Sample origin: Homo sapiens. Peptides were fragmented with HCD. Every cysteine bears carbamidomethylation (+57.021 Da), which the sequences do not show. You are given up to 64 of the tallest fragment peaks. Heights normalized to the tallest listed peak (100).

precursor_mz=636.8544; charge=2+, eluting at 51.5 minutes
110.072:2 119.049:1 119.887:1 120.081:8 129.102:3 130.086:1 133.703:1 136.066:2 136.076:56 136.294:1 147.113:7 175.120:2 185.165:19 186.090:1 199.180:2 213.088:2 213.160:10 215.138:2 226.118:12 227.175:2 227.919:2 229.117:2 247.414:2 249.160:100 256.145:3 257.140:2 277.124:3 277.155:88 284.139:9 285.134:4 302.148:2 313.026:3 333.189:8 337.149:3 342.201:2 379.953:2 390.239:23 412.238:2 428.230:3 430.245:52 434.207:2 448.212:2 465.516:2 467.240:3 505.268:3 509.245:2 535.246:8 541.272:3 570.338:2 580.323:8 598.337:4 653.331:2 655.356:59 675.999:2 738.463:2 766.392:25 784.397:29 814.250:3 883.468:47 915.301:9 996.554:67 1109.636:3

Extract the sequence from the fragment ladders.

Neutral precursor mass: 1271.694 Da, from m/z 636.8544 at charge 2+.

For the y series, read from the C-terminus and start from water plus a proton (19.018):
y1 147.113: +128.095 = K
y2 333.189: +186.076 = W
y3 430.245: +97.056 = P
y5 655.356: +225.111 = a gap that may be P + Q (this step gives no order)
y6 784.397: +129.041 = E
y7 883.468: +99.071 = V
y8 996.554: +113.086 = L/I
y9 1109.636: +113.082 = L/I
Subtract the last y ion from the whole peptide (MH+): 163.07 = Y

b series, read from the N-terminus, starting from a proton (1.007):
b2 277.155: +276.148 = a gap that may be L/I + Y (this step gives no order)
b3 390.239: +113.084 = L/I

Partial sequence: YLLVE[gap 225.111]PWK. Any L could be I.

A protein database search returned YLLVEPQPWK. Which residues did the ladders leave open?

PQ accounts for the 225.111 gap (calc. 225.111).
Peptide mass: 1271.691 Da (calculated).

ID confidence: 99%
Fragment annotation: 249.160 is a2, 277.155 is b2, 996.554 is y8, 655.356 is y5, 136.076 is Y immonium, 430.245 is y3, 883.468 is y7, 784.397 is y6, 766.392 is y6-H2O, 390.239 is b3, 185.165 is internal LV-CO, 226.118 is internal PQ, 213.160 is internal LV, 284.139 is internal PW, 333.189 is y2, 147.113 is y1, 1109.636 is y9, 541.272 is y4-NH3, 129.102 is y1-H2O, 256.145 is internal PW-CO, 199.180 is internal LL-CO, 227.175 is internal LL, 229.117 is internal VE, 412.238 is y3-H2O, 342.201 is internal LVE, 130.086 is y1-NH3